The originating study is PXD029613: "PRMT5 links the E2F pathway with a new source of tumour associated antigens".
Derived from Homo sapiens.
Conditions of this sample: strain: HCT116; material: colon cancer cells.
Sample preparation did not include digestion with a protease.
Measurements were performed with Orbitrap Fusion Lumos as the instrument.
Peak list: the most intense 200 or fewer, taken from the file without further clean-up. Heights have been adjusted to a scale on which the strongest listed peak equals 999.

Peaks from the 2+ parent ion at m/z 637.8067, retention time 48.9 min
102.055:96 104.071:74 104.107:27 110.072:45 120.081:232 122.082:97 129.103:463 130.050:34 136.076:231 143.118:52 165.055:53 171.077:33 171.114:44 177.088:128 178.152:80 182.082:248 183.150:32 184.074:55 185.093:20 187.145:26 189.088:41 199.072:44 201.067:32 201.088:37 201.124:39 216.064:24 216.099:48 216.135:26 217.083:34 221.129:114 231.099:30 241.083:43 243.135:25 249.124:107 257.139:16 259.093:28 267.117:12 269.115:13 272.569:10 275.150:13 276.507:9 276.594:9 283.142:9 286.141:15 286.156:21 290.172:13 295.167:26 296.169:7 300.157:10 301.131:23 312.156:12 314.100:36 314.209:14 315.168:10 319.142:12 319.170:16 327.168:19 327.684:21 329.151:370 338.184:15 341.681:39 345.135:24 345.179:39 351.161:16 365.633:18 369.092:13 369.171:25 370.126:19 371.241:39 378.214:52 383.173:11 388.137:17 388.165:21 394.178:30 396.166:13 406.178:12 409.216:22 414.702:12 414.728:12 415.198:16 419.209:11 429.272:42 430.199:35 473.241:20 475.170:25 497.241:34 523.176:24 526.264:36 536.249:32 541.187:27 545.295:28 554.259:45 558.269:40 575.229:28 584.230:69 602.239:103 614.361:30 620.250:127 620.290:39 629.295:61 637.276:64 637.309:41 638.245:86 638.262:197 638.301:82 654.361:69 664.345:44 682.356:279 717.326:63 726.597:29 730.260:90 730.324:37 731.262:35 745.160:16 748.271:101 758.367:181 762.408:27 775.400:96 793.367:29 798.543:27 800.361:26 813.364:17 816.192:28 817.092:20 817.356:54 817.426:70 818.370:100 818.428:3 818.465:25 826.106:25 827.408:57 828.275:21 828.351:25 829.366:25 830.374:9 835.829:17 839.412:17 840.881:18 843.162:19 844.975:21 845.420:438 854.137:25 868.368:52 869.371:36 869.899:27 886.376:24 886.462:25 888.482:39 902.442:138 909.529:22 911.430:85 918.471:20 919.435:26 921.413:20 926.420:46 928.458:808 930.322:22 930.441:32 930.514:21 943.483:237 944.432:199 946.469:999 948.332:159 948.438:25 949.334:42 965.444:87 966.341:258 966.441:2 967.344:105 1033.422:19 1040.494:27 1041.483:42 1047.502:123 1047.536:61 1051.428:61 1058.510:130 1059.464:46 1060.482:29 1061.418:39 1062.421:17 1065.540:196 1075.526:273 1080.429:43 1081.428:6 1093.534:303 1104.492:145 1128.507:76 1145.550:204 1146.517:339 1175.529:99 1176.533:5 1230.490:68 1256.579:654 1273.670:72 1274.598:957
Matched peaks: 102.055 (immonium E); 110.072 (immonium H); 120.081 (immonium F); 136.076 (immonium Y); 182.082 (y1); 189.088 (int(SE-CO)); 199.072 (int(SE-H2O)); 201.124 (int(LS)); 216.135 (b2); 217.083 (int(SE)); 221.129 (int(TF-CO)); 243.135 (int(EL)); 249.124 (int(TF)); 301.131 (int(HY)); 327.168 (b3-H2O); 329.151 (y2); 338.184 (int(LSH)); 341.681 (b6^2); 345.179 (b3); 388.165 (int(SHY)); 414.702 (b7-NH3^2); 430.199 (y3); 545.295 (b5); 629.295 (p-NH3^2); 654.361 (a6); 664.345 (b6-H2O); 682.356 (b6); 730.324 (y5); 817.356 (y6); 817.426 (a7); 818.428 (a7 13C); 827.408 (b7-H2O); 845.420 (b7); 918.471 (a8); 928.458 (b8-H2O); 930.441 (y7); 946.469 (b8); 1041.483 (y8-H2O); 1065.540 (a9); 1075.526 (b9-H2O); 1093.534 (b9); 1128.507 (y9-H2O); 1146.517 (y9)
Candidate: KSELSHYTFY
P(correct): 99%
Also possible: none
Chemical formula: C60H83N13O18 | Calculated monoisotopic mass: 1273.5979 Da | Precursor mass error: +0.7 ppm | Explained intensity: 40% | Cleavages seen: 9 of 9 | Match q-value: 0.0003 | Species: Homo sapiens | Neutral mass: 1273.599 Da | Residues whose order the peaks leave open: none